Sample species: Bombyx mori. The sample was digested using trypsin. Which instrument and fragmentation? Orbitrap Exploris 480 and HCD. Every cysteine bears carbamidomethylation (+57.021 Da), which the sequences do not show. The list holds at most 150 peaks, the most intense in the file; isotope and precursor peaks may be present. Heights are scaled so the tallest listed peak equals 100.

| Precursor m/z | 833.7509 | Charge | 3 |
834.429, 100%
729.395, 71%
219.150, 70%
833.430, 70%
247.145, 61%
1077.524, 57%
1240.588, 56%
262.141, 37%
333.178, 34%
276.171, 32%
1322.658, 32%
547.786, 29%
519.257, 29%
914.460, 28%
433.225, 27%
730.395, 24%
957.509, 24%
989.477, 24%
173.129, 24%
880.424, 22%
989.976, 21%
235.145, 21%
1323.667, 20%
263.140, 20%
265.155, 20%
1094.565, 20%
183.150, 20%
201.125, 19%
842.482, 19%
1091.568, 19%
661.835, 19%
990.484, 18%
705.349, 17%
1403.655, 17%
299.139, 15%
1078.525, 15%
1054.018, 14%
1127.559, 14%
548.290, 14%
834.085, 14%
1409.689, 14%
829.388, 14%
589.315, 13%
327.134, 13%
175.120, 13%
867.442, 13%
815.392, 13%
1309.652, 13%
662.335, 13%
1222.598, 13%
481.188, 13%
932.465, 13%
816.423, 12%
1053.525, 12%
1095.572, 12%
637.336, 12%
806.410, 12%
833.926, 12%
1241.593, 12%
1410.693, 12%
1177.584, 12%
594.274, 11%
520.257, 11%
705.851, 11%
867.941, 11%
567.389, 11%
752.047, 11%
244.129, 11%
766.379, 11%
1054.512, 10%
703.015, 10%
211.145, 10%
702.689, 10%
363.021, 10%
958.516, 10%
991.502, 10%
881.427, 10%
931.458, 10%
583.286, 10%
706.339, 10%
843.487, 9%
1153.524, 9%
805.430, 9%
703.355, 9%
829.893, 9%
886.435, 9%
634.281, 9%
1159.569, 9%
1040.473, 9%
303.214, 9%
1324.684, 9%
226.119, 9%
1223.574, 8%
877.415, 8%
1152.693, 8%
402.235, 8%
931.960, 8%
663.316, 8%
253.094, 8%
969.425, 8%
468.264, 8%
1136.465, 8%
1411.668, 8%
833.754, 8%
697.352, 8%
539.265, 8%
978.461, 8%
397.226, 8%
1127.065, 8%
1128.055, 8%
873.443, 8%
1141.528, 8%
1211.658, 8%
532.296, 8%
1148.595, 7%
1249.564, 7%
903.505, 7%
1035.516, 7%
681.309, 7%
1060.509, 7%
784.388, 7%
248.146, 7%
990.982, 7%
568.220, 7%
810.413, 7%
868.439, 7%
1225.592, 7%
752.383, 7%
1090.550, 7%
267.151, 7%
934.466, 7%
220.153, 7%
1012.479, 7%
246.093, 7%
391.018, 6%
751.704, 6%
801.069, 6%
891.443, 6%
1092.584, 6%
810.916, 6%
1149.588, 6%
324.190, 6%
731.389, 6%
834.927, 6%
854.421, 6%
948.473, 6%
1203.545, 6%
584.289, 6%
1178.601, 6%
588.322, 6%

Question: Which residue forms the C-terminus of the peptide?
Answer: K, lysine.

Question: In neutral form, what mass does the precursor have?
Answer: The neutral mass is 2498.231 Da, from (m/z − 1.00728) × 3.

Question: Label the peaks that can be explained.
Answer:
173.129 → internal IS-CO
183.150 → internal PI-CO
201.125 → internal IS
211.145 → internal PI
219.150 → a2
220.153 → a2 M+1
244.129 → y2-H2O
247.145 → b2
248.146 → b2 M+1
253.094 → internal HD
262.141 → y2
276.171 → internal FK
333.178 → y3
397.226 → internal PLW
468.264 → internal PLWA
481.188 → internal PMHD
519.257 → y4
520.257 → y4 M+1
547.786 → y9^2
548.290 → y9^2 M+1
583.286 → internal PLWAD
584.289 → internal PLWAD M+1
594.274 → internal PMHDI
637.336 → b5
661.835 → y11^2
662.335 → y11^2 M+1
702.689 → y19^3
705.349 → y12^2
705.851 → y12^2 M+1
729.395 → y6
730.395 → y6 M+1
751.704 → y20^3
766.379 → b6
810.413 → y14^2
810.916 → y14^2 M+1
829.388 → b15^2
829.893 → b15^2 M+1
833.754 → p^3
834.085 → p^3 M+1
842.482 → y7
843.487 → y7 M+1
867.442 → y16^2
867.941 → y16^2 M+1
868.439 → y16^2 M+2
877.415 → b16-NH3^2
880.424 → b8
881.427 → b8 M+1
934.466 → b17^2
957.509 → y8
958.516 → y8 M+1
989.477 → y18^2
989.976 → y18^2 M+1
990.484 → y18^2 M+2
990.982 → y18^2 M+3
1053.525 → y19^2
1054.018 → y19^2 M+1
1054.512 → y19^2 M+2
1090.550 → b10
1094.565 → y9
1095.572 → y9 M+1
1127.065 → y20^2
1127.559 → y20^2 M+1
1128.055 → y20^2 M+2
1159.569 → b11-H2O
1177.584 → b11
1225.592 → y10
1322.658 → y11
1323.667 → y11 M+1
1409.689 → y12
1410.693 → y12 M+1

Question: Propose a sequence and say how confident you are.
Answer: {"VFFKDEGGPISPMHDIPLWADK": "99%"}